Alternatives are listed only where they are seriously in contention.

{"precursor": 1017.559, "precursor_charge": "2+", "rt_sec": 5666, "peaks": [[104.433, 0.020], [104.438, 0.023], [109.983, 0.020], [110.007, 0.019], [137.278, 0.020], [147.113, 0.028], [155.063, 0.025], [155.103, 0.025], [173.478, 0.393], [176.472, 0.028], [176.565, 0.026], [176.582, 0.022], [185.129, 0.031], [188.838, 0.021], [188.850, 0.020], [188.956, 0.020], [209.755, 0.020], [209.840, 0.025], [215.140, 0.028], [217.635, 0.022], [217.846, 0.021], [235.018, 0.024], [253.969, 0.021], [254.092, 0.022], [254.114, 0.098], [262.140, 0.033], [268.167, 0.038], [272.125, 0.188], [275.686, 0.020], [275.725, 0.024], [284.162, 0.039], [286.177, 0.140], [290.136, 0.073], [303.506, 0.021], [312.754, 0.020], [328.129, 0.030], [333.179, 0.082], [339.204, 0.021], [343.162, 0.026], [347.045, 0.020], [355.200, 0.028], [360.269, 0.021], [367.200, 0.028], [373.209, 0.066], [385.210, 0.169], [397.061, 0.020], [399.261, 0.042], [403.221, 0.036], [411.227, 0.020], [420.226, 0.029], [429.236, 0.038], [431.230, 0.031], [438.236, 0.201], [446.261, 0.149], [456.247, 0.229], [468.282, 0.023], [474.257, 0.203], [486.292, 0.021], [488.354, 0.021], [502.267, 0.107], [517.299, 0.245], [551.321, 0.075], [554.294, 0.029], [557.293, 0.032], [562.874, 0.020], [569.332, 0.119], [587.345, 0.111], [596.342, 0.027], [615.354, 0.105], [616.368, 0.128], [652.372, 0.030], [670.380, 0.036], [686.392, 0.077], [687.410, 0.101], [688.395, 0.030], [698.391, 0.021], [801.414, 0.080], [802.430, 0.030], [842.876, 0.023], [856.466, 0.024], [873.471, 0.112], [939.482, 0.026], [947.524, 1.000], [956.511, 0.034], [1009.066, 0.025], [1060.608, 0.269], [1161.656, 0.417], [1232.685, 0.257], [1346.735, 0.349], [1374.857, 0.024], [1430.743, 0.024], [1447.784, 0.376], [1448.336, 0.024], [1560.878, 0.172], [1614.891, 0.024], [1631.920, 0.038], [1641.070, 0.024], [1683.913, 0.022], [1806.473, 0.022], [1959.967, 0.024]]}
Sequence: TSTLALTNATLPYAVALADK [confident, 99%]
Modified residues: none
Elemental formula: C91H152N22O30
Intensity explained: 72%
Protein match: Alanine dehydrogenase (ald, Q72EK7)
Species: Nitratidesulfovibrio vulgaris
Precursor neutral mass: 2033.103 Da
Ions assigned: 147.113 y1 +K, 262.140 y2 +D, 333.179 y3 +A, 446.261 y4 +L, 517.299 y5 +A, 616.368 y6 +V, 687.410 y7 +A, 947.524 y9 +PY, 1060.608 y10 +L, 1161.656 y11 +T, 1232.685 y12 +A, 1346.735 y13 +N, 1447.784 y14 +T, 1560.878 y15 +L, 1631.920 y16 +A, 290.136 b3 +TST, 403.221 b4 +L, 474.257 b5 +A, 587.345 b6 +L, 688.395 b7 +T, 802.430 b8 +N, 873.471 b9 +A, 429.236 y4-NH3, 1614.891 y16-NH3, 272.125 b3-H2O, 385.210 b4-H2O, 456.247 b5-H2O, 569.332 b6-H2O, 670.380 b7-H2O, 956.511 b10-H2O, 185.129 int. LA, 215.140 int. TL, 268.167 int. TLA-H2O, 286.177 int. TLA, 373.209 int. STLA, 399.261 int. TLAL, 431.230 int. PYAV, 502.267 int. PYAVA, 615.354 int. PYAVAL

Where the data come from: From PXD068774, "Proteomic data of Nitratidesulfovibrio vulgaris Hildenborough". The sample comes from Nitratidesulfovibrio vulgaris str. Hildenborough. The sample: strain: Hildenborough DSM 644; material: whole cell pellet; treatment: no sulfamethoxazole; dose: 0 µM; medium: hydrogen, acetate, sulfate; time: day 31, late stationary phase; extract: tryptic digest of crude extract. Enzyme used for proteolysis: trypsin. The measurements used Orbitrap Fusion as the mass spectrometer and HCD for fragmentation.